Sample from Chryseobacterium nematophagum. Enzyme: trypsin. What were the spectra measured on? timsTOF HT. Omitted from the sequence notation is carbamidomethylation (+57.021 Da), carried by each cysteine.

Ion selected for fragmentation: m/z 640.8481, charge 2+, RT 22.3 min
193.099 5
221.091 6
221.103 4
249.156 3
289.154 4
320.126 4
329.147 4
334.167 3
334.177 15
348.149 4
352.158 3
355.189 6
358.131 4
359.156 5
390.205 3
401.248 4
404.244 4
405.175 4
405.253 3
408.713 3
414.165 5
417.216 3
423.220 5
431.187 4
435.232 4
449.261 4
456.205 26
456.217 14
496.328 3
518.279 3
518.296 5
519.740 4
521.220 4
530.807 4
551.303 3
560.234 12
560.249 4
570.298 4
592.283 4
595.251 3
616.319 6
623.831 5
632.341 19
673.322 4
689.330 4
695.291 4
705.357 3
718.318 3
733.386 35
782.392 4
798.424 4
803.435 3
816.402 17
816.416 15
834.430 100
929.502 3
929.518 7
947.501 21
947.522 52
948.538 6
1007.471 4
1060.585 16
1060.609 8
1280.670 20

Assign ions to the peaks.
518.296 y4; 632.341 y5 +N; 733.386 y6 +T; 834.430 y7 +T; 947.522 y8 +I; 1060.609 y9 +L; 530.807 y9++; 221.091 b2 +GY; 334.177 b3 +L; 816.416 y7-H2O; 408.713 y7-H2O++; 929.502 y8-H2O; 193.099 a2; 431.187 TTNN internal

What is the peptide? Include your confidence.
GYLITTNNEKK
Confidence in the match: 99%
Runners-up: none in contention

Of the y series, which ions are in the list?
y4, y5, y6, y7, y8 and y9.

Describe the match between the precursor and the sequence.
Compared with the calculated m/z (640.8459), the error amounts to +3.5 ppm.

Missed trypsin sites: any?
1 left uncut: after K10.

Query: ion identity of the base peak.
The ion at m/z 834.430 is y7, corresponding to the last 7 residues (TTNNEKK), charge 1+.